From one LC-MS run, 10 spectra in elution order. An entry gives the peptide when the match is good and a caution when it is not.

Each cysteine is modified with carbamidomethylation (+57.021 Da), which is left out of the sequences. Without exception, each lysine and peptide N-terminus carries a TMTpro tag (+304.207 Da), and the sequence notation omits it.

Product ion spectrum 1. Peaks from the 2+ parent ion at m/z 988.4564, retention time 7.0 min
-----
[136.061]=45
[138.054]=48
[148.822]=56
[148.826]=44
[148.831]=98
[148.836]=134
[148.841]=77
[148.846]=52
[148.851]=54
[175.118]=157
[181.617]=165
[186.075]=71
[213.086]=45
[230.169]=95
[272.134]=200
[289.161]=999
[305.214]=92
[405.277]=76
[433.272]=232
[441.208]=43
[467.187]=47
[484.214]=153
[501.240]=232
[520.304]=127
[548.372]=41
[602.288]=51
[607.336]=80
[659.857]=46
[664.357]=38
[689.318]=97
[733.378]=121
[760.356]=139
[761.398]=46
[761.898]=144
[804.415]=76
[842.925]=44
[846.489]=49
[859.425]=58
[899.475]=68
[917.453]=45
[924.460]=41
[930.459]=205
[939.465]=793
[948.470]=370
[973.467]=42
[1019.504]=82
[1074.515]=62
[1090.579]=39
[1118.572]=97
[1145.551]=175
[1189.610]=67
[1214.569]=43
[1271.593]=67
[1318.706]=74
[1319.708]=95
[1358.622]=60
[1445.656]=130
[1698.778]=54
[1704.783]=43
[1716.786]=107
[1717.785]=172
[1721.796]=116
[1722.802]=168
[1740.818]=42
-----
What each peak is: 175.12 = y1+; 213.09 = internal-PD; 272.13 = y2-NH3+; 289.16 = y2+; 305.21 = tag ion; 405.28 = a1+; 433.27 = b1+; 484.21 = y4-NH3+; 501.24 = y4+; 520.30 = b2+; 602.29 = y5+; 607.34 = b3+; 664.36 = b4+; 689.32 = y6+; 733.38 = b5-H3PO4+; 760.36 = y7+; 804.42 = b6-H3PO4+; 859.43 = y8+; 939.47 = prec-H3PO4++; 973.47 = y9+; 1019.50 = b8-H3PO4+; 1074.52 = y10+; 1118.57 = b9-H3PO4+; 1145.55 = y11+; 1189.61 = b10-H3PO4+; 1214.57 = y12-H3PO4+; 1271.59 = y13-H3PO4+; 1358.62 = y14-H3PO4+; 1445.66 = y15-H3PO4+
Proposed sequence: QSSGS(+79.97)ATNVASTPDNR
How sure: 99%
Lower-ranked matches: none close

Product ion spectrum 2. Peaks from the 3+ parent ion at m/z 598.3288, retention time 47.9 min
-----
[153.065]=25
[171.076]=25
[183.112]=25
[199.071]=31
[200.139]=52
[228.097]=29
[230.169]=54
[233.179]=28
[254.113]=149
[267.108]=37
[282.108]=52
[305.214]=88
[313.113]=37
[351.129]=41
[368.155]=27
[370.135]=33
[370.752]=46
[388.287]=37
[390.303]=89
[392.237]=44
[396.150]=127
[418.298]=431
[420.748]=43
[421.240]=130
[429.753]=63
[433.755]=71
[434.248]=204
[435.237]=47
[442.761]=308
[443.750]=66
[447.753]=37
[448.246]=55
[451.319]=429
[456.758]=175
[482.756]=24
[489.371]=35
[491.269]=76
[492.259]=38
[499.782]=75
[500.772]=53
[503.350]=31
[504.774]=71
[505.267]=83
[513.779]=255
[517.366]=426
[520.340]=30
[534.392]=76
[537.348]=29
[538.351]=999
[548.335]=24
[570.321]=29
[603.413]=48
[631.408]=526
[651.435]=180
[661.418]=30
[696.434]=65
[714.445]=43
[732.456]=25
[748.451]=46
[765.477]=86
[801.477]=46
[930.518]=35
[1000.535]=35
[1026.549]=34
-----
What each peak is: 305.21 = tag ion; 390.30 = a1+; 418.30 = b1+; 451.32 = y1+; 489.37 = a2+; 517.37 = b2+; 520.34 = y2-H2O+; 538.35 = y2+; 603.41 = a3+; 631.41 = b3+; 651.44 = y3+; 714.45 = b4-H2O+; 732.46 = b4+; 748.45 = y4-NH3+; 765.48 = y4+; 801.48 = b5-H3PO4+; 930.52 = b6-H3PO4+
Proposed sequence: LVNTS(+79.97)ENLSK
How sure: 95%
Lower-ranked matches: none close

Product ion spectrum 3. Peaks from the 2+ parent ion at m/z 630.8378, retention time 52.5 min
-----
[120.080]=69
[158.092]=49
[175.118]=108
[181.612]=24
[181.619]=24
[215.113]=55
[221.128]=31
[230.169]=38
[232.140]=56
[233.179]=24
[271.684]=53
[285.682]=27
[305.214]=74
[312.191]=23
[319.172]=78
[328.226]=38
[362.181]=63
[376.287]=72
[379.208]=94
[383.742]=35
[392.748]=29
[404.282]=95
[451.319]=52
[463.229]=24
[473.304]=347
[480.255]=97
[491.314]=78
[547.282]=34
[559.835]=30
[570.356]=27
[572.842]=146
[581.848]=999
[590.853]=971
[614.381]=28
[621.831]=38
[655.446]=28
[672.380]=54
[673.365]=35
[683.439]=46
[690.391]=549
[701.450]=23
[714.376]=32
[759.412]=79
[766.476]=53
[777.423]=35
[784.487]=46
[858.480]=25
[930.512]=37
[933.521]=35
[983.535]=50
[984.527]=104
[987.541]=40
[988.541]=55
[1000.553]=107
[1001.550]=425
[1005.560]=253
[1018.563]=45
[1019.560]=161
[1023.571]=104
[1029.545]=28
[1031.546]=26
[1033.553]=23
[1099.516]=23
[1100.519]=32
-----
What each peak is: 120.08 = immonium F; 158.09 = y1-NH3+; 175.12 = y1+; 215.11 = y2-NH3+; 232.14 = y2+; 305.21 = tag ion; 312.19 = internal-PLT; 362.18 = y3-NH3+; 376.29 = a1+; 379.21 = y3+; 404.28 = b1+; 463.23 = y4-NH3+; 473.30 = b2-H3PO4+; 480.26 = y4+; 570.36 = b3-H3PO4+; 581.85 = prec-H3PO4++; 621.83 = prec-H2O++; 672.38 = y6-H2O+; 673.37 = y6-NH3+; 683.44 = b4-H3PO4+; 690.39 = y6+; 759.41 = y7-H3PO4+; 784.49 = b5-H3PO4+
Proposed sequence: VS(+79.97)PLTFGR
How sure: 99%
Lower-ranked matches: none close

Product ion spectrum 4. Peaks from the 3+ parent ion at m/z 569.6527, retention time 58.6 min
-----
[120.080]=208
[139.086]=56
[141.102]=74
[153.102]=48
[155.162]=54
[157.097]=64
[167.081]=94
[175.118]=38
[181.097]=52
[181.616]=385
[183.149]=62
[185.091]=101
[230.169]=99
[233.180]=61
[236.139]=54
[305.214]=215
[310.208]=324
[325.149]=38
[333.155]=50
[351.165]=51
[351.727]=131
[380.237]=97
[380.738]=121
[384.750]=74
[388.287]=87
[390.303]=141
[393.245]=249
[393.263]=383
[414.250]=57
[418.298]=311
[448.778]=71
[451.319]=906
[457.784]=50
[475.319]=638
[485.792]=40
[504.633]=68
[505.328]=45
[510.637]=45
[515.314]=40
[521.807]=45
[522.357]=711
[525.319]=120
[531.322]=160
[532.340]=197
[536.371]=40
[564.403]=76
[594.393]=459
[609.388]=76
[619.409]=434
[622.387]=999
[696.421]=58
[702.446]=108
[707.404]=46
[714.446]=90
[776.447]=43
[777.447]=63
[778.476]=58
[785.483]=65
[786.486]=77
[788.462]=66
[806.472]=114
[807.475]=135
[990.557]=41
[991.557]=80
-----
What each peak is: 120.08 = immonium F; 157.10 = internal-PS-CO; 167.08 = internal-PS-H2O; 185.09 = internal-PS; 305.21 = tag ion; 310.21 = y3++; 351.73 = y4-H3PO4++; 390.30 = a1+; 418.30 = b1+; 451.32 = y1+; 475.32 = b2+; 505.33 = y2-NH3+; 522.36 = y2+; 594.39 = a3+; 619.41 = y3+; 622.39 = b3+; 702.45 = y4-H3PO4+; 778.48 = a5+; 788.46 = b5-H2O+; 806.47 = b5+; 990.56 = b7-H3PO4+
Proposed sequence: IGFPSTT(+79.97)PAK
How sure: 95%
Lower-ranked matches: none close

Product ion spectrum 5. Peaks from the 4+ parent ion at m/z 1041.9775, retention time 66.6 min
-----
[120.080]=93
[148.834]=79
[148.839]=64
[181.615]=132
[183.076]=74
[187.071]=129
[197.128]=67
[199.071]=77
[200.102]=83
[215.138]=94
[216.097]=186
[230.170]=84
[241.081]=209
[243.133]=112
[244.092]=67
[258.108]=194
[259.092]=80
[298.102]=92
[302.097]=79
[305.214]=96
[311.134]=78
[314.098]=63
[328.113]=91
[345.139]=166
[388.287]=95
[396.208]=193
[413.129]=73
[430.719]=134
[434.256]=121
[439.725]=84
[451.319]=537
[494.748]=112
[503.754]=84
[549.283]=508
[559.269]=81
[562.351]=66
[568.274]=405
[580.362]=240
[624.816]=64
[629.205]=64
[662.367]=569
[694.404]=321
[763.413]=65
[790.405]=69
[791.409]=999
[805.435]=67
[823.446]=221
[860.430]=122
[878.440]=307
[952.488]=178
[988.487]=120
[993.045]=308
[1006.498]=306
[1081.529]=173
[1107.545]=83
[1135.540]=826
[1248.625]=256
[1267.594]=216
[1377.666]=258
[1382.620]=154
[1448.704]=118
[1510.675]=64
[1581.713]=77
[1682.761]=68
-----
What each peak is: 120.08 = immonium F; 187.07 = internal-EG; 197.13 = internal-LT-H2O; 200.10 = internal-AQ; 215.14 = internal-LT; 216.10 = internal-SQ; 241.08 = internal-EE-H2O; 243.13 = internal-IE; 244.09 = internal-QD; 258.11 = internal-QE; 259.09 = internal-EE; 302.10 = internal-GED; 305.21 = tag ion; 345.14 = internal-ESQ; 434.26 = b1+; 451.32 = y1+; 549.28 = b2+; 562.35 = y2-H2O+; 580.36 = y2+; 662.37 = b3+; 694.40 = y3+; 763.41 = a4+; 791.41 = b4+; 805.44 = y4-H2O+; 823.45 = y4+; 860.43 = b5-H2O+; 878.44 = b5+; 952.49 = y5+; 988.49 = b6-H2O+; 1006.50 = b6+; 1081.53 = y6+; 1107.55 = a7+; 1135.54 = b7+; 1248.63 = b8+; 1267.59 = y8+; 1377.67 = b9+; 1382.62 = y9+; 1448.70 = b10+; 1510.68 = y10+; 1581.71 = y11+; 1682.76 = y12+
Proposed sequence: EDIESQEIEAQEGEDDTFLTAQDGEEEENEK
How sure: 99%
Lower-ranked matches: none close

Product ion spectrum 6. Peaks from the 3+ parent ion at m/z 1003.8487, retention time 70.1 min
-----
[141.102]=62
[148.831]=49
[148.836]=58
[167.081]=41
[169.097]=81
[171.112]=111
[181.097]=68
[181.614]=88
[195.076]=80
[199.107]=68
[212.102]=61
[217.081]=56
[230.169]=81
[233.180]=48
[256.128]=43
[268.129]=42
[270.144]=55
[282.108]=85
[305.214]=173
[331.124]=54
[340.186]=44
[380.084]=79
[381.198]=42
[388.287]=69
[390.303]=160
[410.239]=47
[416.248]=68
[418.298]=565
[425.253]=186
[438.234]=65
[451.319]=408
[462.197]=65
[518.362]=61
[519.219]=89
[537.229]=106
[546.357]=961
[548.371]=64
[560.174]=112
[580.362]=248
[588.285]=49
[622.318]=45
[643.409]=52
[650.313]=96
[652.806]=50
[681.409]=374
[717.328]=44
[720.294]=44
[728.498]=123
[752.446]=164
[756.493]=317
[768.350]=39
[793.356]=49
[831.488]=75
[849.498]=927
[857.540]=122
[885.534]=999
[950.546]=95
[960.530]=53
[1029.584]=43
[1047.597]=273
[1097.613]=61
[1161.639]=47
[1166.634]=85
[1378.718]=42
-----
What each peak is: 141.10 = internal-PA-CO; 169.10 = internal-PA; 171.11 = internal-GL; 181.10 = internal-PT-H2O; 199.11 = internal-PT; 212.10 = internal-NP; 217.08 = internal-SE; 256.13 = internal-PTG; 270.14 = internal-TPA; 305.21 = tag ion; 331.12 = internal-SEN; 340.19 = internal-PLE; 380.08 = internal-PDS(+79.97); 390.30 = a1+; 416.25 = y5-H2O++; 418.30 = b1+; 425.25 = y5++; 451.32 = y1+; 518.36 = a2+; 546.36 = b2+; 580.36 = y2+; 643.41 = b3+; 681.41 = y3+; 728.50 = a4+; 752.45 = y4+; 756.49 = b4+; 831.49 = y5-H2O+; 849.50 = y5+; 857.54 = a5+; 885.53 = b5+; 950.55 = y6+; 1029.58 = y7-H2O+; 1047.60 = y7+; 1097.61 = b7+; 1161.64 = y8+; 1166.63 = b8-H3PO4+
Proposed sequence: IQPLEPDS(+79.97)PTGLSENPTPATEK
How sure: 90%
Lower-ranked matches: none close

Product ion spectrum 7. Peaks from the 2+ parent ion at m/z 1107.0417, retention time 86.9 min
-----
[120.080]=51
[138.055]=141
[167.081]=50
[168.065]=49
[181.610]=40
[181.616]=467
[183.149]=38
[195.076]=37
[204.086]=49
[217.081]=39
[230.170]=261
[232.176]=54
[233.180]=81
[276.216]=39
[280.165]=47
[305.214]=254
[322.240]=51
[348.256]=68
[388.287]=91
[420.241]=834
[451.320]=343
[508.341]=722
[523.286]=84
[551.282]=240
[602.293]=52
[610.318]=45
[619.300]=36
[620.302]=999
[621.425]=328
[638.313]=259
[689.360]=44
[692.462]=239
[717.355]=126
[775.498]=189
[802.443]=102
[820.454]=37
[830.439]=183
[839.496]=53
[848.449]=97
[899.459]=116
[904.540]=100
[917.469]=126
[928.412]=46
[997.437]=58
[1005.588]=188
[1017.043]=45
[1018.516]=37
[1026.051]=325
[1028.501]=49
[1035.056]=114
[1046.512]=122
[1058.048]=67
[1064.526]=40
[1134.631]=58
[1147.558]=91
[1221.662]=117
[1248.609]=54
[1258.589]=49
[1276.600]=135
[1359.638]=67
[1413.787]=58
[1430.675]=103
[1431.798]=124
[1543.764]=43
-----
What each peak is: 217.08 = internal-SE; 305.21 = tag ion; 420.24 = b1+; 451.32 = y1+; 508.34 = y2+; 523.29 = a2+; 551.28 = b2+; 620.30 = b3-H3PO4+; 621.43 = y3+; 692.46 = y4+; 717.36 = b4-H3PO4+; 775.50 = y5-CH4SO+; 830.44 = b5-H3PO4+; 839.50 = y5+; 904.54 = y6-CH4SO+; 917.47 = b6-H3PO4+; 928.41 = b5+; 997.44 = b6-H2O+; 1005.59 = y7-CH4SO+; 1046.51 = b7-H3PO4+; 1058.05 = prec-H3PO4++; 1134.63 = y8-CH4SO+; 1147.56 = b8-H3PO4+; 1221.66 = y9-CH4SO+; 1276.60 = b9-H3PO4+; 1431.80 = y11-CH4SO+
Proposed sequence: DMS(+79.97)PLSETEM(+15.99)ALGK
How sure: 70%
Lower-ranked matches: DMSPLSET(+79.97)EM(+15.99)ALGK (prob. 15%); DMSPLS(+79.97)ETEM(+15.99)ALGK (prob. 10%)

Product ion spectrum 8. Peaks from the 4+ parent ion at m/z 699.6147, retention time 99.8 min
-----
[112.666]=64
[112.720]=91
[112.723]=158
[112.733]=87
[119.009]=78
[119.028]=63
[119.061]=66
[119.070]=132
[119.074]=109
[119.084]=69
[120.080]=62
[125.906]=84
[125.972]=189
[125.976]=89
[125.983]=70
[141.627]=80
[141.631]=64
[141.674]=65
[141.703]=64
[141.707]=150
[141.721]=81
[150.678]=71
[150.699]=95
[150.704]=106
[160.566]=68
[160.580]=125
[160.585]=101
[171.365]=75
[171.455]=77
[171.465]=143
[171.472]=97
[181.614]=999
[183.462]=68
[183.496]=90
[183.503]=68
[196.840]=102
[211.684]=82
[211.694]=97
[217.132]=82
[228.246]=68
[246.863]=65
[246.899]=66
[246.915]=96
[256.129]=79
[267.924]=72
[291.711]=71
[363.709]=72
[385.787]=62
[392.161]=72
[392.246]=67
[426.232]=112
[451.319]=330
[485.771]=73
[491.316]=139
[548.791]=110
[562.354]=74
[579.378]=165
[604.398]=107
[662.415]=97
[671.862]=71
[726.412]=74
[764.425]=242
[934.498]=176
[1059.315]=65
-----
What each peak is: 120.08 = immonium F; 256.13 = internal-PAS; 363.71 = y3++; 392.16 = internal-PFM(+15.99); 392.25 = b1+; 426.23 = internal-PTIN; 451.32 = y1+; 485.77 = y5++; 491.32 = b2+; 562.35 = y2-NH3+; 579.38 = y2+; 604.40 = b3+; 662.42 = y3-CH4SO+; 726.41 = y3+; 764.43 = b4+; 934.50 = b6-H3PO4+
Proposed sequence: SVLCST(+79.97)PTINIPASPFM(+15.99)QK
How sure: 45%
Lower-ranked matches: SVLCSTPTINIPAS(+79.97)PFM(+15.99)QK (prob. 40%); SVLCS(+79.97)TPTINIPASPFM(+15.99)QK (prob. 10%); SVLCSTPT(+79.97)INIPASPFM(+15.99)QK (prob. 5%)

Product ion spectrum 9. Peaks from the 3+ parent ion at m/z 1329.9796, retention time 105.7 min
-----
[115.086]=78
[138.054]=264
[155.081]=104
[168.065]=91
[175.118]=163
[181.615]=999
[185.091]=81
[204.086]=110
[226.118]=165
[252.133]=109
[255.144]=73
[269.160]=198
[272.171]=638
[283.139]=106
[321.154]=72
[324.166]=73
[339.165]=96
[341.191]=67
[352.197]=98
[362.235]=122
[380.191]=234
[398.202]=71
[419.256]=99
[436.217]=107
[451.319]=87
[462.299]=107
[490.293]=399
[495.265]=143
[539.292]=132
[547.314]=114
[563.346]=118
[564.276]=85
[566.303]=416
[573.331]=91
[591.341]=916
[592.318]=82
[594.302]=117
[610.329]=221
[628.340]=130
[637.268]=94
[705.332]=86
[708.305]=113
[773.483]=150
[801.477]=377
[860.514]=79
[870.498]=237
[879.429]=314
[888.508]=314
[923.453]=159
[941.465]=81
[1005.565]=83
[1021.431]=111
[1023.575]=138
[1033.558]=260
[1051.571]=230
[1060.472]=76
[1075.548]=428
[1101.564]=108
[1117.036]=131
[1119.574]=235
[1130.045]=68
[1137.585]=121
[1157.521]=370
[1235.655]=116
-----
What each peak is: 155.08 = internal-PG; 175.12 = y1+; 185.09 = internal-PS; 226.12 = internal-PQ; 252.13 = internal-PGP; 255.14 = y2-NH3+; 272.17 = y2+; 283.14 = internal-GPQ; 339.17 = internal-PSPG; 341.19 = y3-H3PO4+; 362.24 = b1+; 380.19 = internal-PGPQ; 419.26 = b2+; 436.22 = internal-PSPGP; 462.30 = a3+; 490.29 = b3+; 539.29 = y5-H3PO4+; 563.35 = a4+; 564.28 = internal-PSPGPQ; 573.33 = b4-H2O+; 591.34 = b4+; 610.33 = y6-H3PO4+; 637.27 = y5+; 708.31 = y6+; 773.48 = a6+; 801.48 = b6+; 860.51 = a7+; 870.50 = b7-H2O+; 888.51 = b7+; 923.45 = y9-H3PO4+; 1021.43 = y9+; 1023.58 = a8+; 1033.56 = b8-H2O+; 1051.57 = b8+; 1119.57 = y11-H3PO4+; 1235.66 = b10+
Proposed sequence: GGATPLSYPSPGPQPPGPSWTATFDPVPTDAPTS(+79.97)PR
How sure: 90%
Lower-ranked matches: none close

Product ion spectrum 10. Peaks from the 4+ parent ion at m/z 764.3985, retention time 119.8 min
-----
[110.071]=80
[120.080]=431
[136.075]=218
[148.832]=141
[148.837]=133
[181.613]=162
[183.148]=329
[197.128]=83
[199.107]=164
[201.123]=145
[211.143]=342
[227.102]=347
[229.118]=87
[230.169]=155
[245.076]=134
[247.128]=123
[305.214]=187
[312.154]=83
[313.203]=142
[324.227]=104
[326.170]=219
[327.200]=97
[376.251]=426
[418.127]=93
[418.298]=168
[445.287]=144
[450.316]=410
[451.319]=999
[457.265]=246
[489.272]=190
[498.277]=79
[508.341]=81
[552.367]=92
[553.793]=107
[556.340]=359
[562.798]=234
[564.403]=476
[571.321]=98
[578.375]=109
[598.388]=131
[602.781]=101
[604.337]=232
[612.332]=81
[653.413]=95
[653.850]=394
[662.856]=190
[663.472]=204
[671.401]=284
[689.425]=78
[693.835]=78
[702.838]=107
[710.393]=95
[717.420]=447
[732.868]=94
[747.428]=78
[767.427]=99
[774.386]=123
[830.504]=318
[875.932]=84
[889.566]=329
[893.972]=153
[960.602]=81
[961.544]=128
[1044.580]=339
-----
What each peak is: 120.08 = immonium F; 136.08 = immonium Y; 305.21 = tag ion; 326.17 = internal-PEV; 376.25 = b1+; 445.29 = y5++; 451.32 = y1+; 564.40 = y2+; 604.34 = b4+; 663.47 = y3+; 689.43 = a5+; 717.42 = b5+; 830.50 = b6+; 889.57 = y5+; 960.60 = y6+; 961.54 = b7+; 1044.58 = b8-H3PO4+
Proposed sequence: AGNGLLMT(+79.97)PCYTANFVAPEVLK
How sure: 98%
Lower-ranked matches: none close

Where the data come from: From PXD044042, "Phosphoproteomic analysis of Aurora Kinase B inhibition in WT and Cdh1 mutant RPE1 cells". Material from Homo sapiens was analysed. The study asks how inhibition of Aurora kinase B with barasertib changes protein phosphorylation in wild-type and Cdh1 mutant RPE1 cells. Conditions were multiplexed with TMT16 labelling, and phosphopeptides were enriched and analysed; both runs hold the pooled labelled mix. Sample conditions: strain: RPE1; material: cells; tmt mix: wild type and Cdh1 mutant, barasertib and untreated. Protease for the digest: trypsin. The instrument in this experiment was Orbitrap Eclipse; ions were fragmented by HCD.